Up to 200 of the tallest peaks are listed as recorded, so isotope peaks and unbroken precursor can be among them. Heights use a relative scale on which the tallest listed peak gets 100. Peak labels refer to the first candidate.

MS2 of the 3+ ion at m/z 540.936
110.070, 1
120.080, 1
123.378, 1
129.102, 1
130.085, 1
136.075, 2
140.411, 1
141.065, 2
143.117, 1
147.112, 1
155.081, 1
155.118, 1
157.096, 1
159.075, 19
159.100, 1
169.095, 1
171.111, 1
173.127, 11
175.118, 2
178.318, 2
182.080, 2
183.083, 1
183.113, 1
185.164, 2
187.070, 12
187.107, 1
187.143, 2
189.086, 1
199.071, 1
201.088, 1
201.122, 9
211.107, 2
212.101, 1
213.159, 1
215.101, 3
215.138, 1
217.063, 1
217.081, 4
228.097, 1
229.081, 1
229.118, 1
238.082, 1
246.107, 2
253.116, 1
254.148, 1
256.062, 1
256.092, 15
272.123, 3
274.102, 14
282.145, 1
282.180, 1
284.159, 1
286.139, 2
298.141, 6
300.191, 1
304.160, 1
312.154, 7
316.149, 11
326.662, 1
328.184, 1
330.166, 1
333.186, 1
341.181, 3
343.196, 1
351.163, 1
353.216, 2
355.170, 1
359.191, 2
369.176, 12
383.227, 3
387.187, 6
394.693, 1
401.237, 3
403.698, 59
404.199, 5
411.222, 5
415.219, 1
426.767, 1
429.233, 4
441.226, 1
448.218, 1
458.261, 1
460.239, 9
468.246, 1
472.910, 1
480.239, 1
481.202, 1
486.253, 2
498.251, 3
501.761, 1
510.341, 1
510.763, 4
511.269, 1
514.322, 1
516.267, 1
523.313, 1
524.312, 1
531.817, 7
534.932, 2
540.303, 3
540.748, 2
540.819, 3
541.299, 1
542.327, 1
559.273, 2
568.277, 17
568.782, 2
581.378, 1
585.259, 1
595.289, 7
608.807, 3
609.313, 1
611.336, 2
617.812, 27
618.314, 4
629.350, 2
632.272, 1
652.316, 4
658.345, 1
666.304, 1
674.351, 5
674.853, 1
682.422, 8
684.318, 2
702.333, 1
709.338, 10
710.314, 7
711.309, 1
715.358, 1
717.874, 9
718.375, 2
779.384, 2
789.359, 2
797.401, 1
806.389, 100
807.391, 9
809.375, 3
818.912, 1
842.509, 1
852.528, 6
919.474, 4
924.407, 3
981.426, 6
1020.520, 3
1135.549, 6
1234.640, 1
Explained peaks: y8 806.39, y8(2+) 403.70, y12(2+) 617.81, a2 159.08, y11(2+) 568.28, b3-H2O 256.09, b3 274.10, b2 187.07, b4-H2O 369.18, internal VDT 316.15, internal SL-CO 173.13, y7 709.34, y9(2+) 460.24, y14(2+) 717.87, internal SL 201.12, y8 M+1 807.39, y5 595.29, internal DTL-H2O 312.15, internal VDT-H2O 298.14, b4 387.19, y11 1135.55, y13(2+) 674.35, y8(2+) M+1 404.20, y12(2+) M+1 618.31, y6 652.32, internal DT 217.08, y9 919.47, internal LVDT 429.23, y10(2+) 510.76, y12-H2O(2+) 608.81, y10 1020.52, internal VD 215.10, a3 246.11, y1 175.12, b5 486.25, internal LV-CO 185.16, internal TL-CO 187.14, b7-H2O 684.32, y14(2+) M+1 718.38, y11-H2O(2+) 559.27, y11(2+) M+1 568.78, a4 359.19, precursor-H2O(3+) 534.93, y8-NH3 789.36, internal VD-CO 187.11, internal DT-H2O 199.07, internal LV 213.16, internal PGG 212.10, internal SLV 300.19, internal TL 215.14, y10(2+) M+1 511.27, y7(2+) 355.17, b5-H2O 468.25, internal SLVD 415.22, internal LVD 328.18, y3 441.23, internal SL-H2O 183.11, y2 304.16, internal DT-CO 189.09, y13(2+) M+1 674.85, b8-H2O 797.40, b7 702.33, y8-H2O(2+) 394.69, y10-H2O(2+) 501.76, a5 458.26, y6(2+) 326.66, internal SLV-H2O 282.18, y12-H2O(2+) M+1 609.31, internal DTL 330.17, internal PG 155.08, imm(H) 110.07
Peptide call: DASLVDTLPGGPGHER (99%)
Calculated monoisotopic mass: 1619.7903 Da
Bond coverage: 13 of 15
Precursor neutral mass: 1619.786 Da
Order not shown by the fragments: D1-A2, P12-G13

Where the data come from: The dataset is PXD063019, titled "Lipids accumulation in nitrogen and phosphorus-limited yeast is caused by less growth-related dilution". The study covers Yarrowia lipolytica and Rhodotorula toruloides. The sample: strain: IFO0880; material: cells; method: label-free data-dependent acquisition, Orbitrap Fusion Lumos. Digestion: trypsin. Fragmented using HCD.